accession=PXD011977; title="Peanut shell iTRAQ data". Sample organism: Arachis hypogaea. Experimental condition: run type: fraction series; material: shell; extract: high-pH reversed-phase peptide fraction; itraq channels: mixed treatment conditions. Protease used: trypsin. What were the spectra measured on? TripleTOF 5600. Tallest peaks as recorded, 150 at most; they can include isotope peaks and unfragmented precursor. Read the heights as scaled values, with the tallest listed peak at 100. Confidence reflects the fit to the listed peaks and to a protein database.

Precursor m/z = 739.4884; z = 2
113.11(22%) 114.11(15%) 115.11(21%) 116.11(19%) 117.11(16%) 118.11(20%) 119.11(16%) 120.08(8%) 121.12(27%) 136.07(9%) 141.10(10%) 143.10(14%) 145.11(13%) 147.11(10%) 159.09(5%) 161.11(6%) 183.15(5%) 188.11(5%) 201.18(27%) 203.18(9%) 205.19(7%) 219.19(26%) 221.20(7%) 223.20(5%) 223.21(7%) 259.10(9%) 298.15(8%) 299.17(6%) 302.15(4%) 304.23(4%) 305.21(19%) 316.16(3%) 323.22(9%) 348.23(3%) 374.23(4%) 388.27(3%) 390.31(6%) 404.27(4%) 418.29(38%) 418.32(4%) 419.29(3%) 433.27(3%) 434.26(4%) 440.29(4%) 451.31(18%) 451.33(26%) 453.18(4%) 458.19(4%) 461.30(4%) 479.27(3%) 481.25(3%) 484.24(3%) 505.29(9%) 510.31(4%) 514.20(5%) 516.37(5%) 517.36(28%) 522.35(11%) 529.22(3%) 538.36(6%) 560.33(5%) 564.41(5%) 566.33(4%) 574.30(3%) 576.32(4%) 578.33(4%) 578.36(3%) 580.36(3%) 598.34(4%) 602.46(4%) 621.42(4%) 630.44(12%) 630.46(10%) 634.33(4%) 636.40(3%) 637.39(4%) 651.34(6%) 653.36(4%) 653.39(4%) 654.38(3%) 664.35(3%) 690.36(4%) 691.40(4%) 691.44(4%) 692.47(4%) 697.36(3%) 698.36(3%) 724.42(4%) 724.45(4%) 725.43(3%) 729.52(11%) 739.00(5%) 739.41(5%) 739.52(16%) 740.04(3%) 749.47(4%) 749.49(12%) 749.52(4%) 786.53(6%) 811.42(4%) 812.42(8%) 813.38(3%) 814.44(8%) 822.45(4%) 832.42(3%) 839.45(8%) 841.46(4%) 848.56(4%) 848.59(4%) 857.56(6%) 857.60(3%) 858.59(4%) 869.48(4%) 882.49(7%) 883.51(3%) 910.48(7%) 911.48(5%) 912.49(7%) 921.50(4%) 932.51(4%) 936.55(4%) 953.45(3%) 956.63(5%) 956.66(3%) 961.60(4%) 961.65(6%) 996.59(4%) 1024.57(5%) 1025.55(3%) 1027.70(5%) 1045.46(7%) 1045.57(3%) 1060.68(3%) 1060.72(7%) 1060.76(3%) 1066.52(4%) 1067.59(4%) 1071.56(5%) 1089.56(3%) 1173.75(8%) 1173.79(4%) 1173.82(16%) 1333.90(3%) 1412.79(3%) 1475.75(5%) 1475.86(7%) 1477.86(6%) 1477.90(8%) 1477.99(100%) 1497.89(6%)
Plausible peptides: {"(+304.21)-LVLVGAVAK(+304.21)": 0.99}
Molecular formula: C55[13C]14H124N16[15N]2O16
Monoisotopic mass: 1476.9853 Da
Bond coverage: 8 of 8
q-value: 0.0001
Protein: mannitol dehydrogenase (Ahy_Scaffold1g107482, A0A444WW01)
Matched peaks:
precursor: 1477.99
b1: 418.29
b2: 517.36
reporter: 121.12
y1: 451.33
reporter: 113.11
reporter: 115.11
reporter: 118.11
reporter: 116.11
intact tag: 305.21
reporter: 117.11
reporter: 119.11
reporter: 114.11
y5: 749.49
b3: 630.44
b4: 729.52
y2: 522.35
y8: 1060.72
b5: 786.53
a1: 390.31
y7: 961.65
b6: 857.56
b7: 956.63
b8: 1027.70
y6: 848.56
y3: 621.42
y4: 692.47
a3: 602.46
b1 M+1: 419.29